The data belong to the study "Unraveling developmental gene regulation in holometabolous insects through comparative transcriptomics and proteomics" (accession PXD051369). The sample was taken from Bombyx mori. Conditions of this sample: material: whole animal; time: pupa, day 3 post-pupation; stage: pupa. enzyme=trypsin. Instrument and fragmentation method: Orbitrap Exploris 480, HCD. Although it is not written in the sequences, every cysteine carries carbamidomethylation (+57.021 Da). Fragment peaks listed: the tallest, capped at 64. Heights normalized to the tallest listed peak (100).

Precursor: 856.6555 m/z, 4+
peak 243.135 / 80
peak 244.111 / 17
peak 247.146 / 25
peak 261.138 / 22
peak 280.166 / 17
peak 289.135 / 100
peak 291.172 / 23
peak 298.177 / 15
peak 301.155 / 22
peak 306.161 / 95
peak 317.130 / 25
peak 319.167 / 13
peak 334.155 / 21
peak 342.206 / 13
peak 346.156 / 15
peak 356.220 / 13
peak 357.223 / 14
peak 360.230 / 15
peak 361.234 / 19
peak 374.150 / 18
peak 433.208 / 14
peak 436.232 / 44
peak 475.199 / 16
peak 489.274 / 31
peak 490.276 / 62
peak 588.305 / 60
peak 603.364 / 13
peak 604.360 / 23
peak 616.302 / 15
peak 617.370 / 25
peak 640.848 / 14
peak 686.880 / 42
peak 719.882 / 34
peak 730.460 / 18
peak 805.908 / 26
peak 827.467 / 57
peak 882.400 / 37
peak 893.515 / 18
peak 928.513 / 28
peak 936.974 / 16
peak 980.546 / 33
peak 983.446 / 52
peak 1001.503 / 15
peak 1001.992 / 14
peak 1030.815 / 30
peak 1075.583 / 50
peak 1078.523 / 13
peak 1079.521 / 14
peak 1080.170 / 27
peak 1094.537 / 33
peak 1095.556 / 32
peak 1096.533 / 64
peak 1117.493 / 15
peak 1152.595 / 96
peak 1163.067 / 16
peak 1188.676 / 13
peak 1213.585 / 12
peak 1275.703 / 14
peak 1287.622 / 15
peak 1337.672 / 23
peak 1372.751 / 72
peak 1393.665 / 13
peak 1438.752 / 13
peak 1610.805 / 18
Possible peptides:
1) WFGEETTFTHWEYVGDTGKGDSYLSELIR [secure]
Monoisotopic mass: 3422.5732 Da; Matched intensity: 28%; Bond coverage: 13 of 28; Source protein: CHK kinase-like domain-containing protein (101744771, A0A8R2DNN7); Protein positions: 36-64; Neutral mass: 3422.593 Da; Residues the ladder does not order: W1-F2, G3-F8, Y13-V14, G15-D16, T17-G18, G20-D21, Y23-L24, S25-R29
Fragment matches:
mz,ion
1152.60,y10
306.16,a2
719.88,y13++
980.55,y8
1094.54,y19++
1030.82,y27+++
805.91,y15++
617.37,y5
334.16,b2
893.52,y7
1610.81,y15
1163.07,y20++
936.97,y17++
1001.50,y18++
640.85,y11++
356.22,int. ELI
1438.75,y13
1213.59,y21++
Probable second peptide in the scan: ELVPSIFTPENLNIK (2+, m/z 857.48): b2 243.14, b3 342.21, y7 827.47, y8 928.51, y9 1075.58, y11 1275.70, y12 1372.75